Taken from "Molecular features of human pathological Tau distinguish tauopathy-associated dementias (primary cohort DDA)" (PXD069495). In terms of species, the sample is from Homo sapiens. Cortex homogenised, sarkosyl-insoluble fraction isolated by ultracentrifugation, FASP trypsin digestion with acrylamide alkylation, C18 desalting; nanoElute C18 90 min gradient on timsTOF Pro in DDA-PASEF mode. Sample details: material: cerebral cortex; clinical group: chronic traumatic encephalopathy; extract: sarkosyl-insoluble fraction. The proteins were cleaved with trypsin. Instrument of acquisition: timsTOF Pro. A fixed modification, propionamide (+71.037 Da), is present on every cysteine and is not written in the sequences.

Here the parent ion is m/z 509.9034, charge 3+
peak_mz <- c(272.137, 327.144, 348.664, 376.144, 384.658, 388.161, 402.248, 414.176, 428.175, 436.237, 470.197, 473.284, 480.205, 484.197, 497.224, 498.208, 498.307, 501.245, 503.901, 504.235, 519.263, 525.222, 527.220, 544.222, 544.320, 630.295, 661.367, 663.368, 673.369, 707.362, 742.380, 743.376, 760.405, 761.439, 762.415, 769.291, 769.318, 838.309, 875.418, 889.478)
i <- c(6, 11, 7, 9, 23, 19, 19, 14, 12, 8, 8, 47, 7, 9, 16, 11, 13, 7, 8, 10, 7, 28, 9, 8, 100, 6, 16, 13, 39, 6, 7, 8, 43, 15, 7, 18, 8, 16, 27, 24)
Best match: no confident match
Precursor neutral mass: 1526.688 Da